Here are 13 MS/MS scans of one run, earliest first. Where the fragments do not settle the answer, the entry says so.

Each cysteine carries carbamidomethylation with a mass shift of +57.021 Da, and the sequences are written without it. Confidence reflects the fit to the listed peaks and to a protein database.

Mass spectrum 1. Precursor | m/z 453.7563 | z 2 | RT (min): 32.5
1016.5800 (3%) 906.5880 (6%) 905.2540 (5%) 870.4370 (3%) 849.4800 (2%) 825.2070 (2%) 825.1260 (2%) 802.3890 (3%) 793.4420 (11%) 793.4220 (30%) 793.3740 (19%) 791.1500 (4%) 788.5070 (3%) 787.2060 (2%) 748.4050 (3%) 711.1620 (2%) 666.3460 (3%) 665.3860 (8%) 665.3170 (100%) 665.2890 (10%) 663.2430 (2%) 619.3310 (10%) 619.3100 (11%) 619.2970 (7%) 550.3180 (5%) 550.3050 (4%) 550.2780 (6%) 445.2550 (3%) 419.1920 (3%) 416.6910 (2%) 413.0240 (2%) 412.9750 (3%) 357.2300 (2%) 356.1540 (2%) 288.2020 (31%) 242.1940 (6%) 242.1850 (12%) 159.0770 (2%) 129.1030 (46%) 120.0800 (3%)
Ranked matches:
- LKDFDLR, toss-up
Fragment annotation: 665.3170 = y5, 288.2020 = y2, 793.4220 = y6, 242.1850 = b2, 619.3100 = b5, 550.3050 = y4, 120.0800 = immonium F

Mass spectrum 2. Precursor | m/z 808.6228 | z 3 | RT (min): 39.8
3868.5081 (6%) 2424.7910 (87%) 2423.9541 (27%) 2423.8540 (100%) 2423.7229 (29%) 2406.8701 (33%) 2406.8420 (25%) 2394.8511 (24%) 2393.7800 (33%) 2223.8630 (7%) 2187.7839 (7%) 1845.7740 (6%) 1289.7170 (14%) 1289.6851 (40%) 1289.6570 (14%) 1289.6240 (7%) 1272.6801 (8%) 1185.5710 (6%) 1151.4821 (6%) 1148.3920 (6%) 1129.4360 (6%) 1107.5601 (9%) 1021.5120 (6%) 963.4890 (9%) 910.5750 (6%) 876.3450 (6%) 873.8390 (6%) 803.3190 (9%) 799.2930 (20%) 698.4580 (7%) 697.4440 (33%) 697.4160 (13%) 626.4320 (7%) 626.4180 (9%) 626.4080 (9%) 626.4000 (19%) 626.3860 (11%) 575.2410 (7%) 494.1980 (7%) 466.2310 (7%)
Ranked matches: unidentified

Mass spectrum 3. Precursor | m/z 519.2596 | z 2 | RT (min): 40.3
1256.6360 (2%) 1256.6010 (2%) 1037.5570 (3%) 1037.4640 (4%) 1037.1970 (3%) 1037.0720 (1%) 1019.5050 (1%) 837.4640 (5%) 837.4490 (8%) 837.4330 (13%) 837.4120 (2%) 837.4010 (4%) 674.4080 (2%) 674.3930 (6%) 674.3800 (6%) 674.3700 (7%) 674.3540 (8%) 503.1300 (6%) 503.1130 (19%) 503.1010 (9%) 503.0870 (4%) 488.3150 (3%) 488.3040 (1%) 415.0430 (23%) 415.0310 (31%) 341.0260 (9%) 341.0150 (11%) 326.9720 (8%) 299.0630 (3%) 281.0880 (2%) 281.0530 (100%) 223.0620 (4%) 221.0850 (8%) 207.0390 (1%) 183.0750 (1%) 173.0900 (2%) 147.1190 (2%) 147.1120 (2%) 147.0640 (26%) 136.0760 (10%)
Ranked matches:
- EAYGEDLLK, likely
Fragment annotation: 837.4330 = y7, 136.0760 = immonium Y, 674.3700 = y6, 173.0900 = a2, 147.1120 = y1, 488.3040 = y4, 183.0750 = b2-H2O

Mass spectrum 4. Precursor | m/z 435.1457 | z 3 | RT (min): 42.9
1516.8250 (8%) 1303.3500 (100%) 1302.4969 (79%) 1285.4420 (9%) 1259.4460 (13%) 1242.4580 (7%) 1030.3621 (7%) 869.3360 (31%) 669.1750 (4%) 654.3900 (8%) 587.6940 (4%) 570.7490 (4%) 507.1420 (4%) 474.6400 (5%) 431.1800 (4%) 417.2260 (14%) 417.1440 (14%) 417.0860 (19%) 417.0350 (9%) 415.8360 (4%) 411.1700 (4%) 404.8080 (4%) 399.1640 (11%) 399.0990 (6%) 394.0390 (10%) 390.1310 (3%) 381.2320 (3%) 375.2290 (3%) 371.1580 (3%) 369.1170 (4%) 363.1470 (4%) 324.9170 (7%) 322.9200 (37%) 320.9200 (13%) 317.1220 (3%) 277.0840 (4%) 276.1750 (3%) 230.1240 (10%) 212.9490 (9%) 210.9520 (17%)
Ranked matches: none found

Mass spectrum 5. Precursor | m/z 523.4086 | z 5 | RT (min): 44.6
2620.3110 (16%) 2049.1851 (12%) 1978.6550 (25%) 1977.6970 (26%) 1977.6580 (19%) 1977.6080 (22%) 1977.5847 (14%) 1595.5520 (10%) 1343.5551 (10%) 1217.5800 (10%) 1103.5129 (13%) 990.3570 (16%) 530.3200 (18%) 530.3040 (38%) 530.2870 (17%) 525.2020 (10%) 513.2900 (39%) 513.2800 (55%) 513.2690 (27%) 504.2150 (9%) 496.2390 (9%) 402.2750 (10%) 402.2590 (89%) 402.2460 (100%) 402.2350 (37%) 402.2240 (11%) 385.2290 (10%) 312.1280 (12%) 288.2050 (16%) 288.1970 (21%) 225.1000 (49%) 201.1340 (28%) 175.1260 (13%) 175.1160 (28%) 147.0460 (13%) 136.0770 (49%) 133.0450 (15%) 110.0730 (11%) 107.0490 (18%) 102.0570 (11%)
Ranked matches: none found

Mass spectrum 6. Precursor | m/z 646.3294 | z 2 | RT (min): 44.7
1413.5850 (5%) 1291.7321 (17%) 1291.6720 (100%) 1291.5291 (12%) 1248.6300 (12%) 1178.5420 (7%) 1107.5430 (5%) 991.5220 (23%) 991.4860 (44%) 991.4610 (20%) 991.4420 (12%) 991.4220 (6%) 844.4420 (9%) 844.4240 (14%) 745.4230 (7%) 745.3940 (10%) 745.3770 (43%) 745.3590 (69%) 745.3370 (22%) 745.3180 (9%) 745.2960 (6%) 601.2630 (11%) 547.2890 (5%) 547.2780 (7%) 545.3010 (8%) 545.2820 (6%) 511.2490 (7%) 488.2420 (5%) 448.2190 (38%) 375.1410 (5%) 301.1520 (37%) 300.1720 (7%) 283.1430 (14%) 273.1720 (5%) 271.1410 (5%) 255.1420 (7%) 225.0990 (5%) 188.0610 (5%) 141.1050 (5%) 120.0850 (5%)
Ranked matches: not identified

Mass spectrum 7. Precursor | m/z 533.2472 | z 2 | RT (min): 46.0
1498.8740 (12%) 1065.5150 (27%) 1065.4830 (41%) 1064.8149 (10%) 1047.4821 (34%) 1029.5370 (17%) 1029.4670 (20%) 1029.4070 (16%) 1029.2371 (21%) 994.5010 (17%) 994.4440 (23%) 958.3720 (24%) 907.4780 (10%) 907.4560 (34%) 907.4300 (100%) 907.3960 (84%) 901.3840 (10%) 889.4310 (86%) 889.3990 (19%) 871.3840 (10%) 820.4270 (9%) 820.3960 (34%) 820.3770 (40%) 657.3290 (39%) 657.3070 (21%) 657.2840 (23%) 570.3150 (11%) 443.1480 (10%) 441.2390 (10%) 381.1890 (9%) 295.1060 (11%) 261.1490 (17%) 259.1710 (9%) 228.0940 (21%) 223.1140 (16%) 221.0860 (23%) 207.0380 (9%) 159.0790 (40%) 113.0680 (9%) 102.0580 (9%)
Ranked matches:
- ASSYSEFFK, likely
Fragment annotation: 907.4300 = y7, 889.4310 = y7-H2O, 159.0790 = b2, 657.3290 = y5, 820.3960 = y6, 994.4440 = y8, 901.3840 = b8-H2O

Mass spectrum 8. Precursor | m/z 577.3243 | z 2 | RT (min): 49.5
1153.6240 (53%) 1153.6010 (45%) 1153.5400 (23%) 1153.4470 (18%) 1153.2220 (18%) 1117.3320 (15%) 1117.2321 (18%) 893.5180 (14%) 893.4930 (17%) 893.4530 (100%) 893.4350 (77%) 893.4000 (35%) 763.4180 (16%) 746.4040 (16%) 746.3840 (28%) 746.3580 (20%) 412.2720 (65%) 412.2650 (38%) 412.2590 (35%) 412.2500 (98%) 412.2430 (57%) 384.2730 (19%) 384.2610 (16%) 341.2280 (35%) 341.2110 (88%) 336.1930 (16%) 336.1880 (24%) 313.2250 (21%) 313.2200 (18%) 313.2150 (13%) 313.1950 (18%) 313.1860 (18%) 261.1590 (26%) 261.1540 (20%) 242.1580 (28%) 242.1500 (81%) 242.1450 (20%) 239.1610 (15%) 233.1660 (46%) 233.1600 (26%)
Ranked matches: unknown

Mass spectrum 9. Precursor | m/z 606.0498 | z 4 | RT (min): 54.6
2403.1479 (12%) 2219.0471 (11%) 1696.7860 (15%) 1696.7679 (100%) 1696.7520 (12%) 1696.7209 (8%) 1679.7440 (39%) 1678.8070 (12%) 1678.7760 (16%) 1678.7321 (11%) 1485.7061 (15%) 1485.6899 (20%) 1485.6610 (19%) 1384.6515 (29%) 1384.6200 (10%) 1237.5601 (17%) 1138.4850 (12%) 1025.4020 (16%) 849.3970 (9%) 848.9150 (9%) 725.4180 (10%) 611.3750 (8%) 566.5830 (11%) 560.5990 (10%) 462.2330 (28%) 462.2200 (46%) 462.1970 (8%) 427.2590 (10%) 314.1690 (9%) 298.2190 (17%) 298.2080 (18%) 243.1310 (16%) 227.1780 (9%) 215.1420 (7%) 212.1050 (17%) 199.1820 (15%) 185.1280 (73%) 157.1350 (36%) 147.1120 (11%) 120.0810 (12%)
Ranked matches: unknown

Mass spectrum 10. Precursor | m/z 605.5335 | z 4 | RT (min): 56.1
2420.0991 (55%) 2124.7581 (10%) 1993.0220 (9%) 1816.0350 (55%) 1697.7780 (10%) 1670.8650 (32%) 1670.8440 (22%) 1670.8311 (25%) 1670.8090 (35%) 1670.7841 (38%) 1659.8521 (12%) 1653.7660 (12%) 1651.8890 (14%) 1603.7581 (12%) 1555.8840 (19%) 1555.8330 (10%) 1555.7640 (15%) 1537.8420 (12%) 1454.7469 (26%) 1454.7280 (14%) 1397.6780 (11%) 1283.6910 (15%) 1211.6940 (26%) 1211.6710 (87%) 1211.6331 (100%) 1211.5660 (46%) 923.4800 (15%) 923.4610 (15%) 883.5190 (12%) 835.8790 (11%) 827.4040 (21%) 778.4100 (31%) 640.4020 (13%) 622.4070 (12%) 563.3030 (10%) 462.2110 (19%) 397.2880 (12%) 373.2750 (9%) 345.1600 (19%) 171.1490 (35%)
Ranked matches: no peptide assigned

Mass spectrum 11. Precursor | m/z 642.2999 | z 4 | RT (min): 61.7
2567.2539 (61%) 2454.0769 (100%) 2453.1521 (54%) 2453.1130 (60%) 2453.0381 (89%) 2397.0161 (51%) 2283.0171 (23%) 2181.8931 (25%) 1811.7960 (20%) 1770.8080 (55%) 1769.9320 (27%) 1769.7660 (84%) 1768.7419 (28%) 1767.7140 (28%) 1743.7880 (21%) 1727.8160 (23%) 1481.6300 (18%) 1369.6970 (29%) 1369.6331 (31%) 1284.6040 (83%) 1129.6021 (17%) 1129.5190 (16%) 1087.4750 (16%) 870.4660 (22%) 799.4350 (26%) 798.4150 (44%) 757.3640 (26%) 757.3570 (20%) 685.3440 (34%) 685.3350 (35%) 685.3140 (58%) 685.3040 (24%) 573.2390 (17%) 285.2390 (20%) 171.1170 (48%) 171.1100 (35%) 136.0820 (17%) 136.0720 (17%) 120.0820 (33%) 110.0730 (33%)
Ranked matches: unassigned

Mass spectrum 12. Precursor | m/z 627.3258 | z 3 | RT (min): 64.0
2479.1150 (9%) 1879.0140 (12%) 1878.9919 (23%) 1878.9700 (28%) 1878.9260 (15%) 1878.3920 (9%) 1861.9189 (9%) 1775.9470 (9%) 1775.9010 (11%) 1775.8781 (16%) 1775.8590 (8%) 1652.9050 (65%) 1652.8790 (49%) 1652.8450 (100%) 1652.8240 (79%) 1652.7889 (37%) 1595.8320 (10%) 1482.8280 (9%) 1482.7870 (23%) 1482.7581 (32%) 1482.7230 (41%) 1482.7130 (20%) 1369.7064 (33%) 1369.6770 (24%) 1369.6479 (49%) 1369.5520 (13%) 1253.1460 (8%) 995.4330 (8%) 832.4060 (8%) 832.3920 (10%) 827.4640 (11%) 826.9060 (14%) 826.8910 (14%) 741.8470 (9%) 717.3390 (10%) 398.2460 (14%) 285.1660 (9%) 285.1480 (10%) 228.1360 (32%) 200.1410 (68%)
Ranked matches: unassigned

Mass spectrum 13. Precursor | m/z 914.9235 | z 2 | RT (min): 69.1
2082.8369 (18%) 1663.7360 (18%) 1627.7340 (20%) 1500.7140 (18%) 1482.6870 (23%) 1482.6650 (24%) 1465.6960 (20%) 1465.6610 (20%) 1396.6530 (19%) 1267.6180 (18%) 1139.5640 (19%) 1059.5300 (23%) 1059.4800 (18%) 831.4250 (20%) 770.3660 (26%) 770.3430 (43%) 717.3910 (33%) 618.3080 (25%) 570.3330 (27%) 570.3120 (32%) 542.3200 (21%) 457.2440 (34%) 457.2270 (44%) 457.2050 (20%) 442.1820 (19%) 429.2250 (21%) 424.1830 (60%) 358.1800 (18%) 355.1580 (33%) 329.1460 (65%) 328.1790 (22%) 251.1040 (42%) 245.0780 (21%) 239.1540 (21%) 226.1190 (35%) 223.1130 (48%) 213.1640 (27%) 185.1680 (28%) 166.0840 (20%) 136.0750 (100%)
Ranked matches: no peptide assigned

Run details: Biological source: Gossypium hirsutum. The study developed an alkaline extraction with an acidified ethanol gossypol-removal step to make a cottonseed meal protein isolate fit for human food. Label-free shotgun proteomics compared the isolate before and after gossypol removal, with three biological replicates each. Digestibility fractions from an in vitro pepsin and trypsin/chymotrypsin assay were also profiled. Experimental condition: material: cottonseed meal protein isolate; treatment: gossypol removal (phosphoric acid in ethanol). Digest: trypsin. Instrument of acquisition: TripleTOF 6600.